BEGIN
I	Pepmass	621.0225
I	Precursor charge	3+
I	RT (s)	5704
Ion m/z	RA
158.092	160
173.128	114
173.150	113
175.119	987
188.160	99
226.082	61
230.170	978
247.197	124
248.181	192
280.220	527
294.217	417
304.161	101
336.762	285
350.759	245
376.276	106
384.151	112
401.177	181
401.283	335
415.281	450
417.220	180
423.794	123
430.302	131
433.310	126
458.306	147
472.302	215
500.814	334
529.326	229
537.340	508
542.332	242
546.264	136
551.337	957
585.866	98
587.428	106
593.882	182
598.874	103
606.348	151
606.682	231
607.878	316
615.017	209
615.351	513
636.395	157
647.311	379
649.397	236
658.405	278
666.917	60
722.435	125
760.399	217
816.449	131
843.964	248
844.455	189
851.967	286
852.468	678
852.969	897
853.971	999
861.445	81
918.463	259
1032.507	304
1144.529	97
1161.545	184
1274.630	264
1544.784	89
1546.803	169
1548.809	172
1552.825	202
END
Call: [TMT6plex]-K[TMT6plex]LENGTITQNER (confidence 99%)
Modified residues: a TMT 6/10/11-plex tag on the N-terminus and a TMT 6/10/11-plex tag on K1 | Intensity explained: 52% | Bonds covered: 11 of 11 | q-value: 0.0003 | Protein match: Inositol 1,4,5-trisphosphate-gated calcium channel ITPR2 (ITPR2, Q14571) | Species: Homo sapiens
Peak labels: 175.12 [y1] | 304.16 [y2] | 546.26 [y4] | 647.31 [y5] | 760.40 [y6] | 861.45 [y7] | 918.46 [y8] | 1032.51 [y9] | 1161.55 [y10] | 1274.63 [y11] | 587.43 [b1] | 294.22 [b1++] | 350.76 [b2++] | 415.28 [b3++] | 472.30 [b4++] | 500.81 [b5++] | 551.34 [b6++] | 607.88 [b7++] | 658.41 [b8++] | 722.44 [b9++] | 158.09 [y1-NH3] | 401.18 [y3-NH3] | 1144.53 [y10-NH3] | 542.33 [b6-H2O++] | 598.87 [b7-H2O++] | 649.40 [b8-H2O++] | 615.02 [precursor-H2O+++] | 615.35 [precursor-NH3+++] | 230.17 [intact tag]

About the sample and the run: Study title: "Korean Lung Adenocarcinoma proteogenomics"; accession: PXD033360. Derived from Homo sapiens. Conditions of this sample: material: lung tissue; clinical group: never-smoker lung adenocarcinoma without EGFR or ALK alteration; extract: tryptic peptides, high-pH reversed-phase fraction, global proteome; fraction: 22. Enzyme used for proteolysis: trypsin. Instrument: Q Exactive; fragmentation: HCD.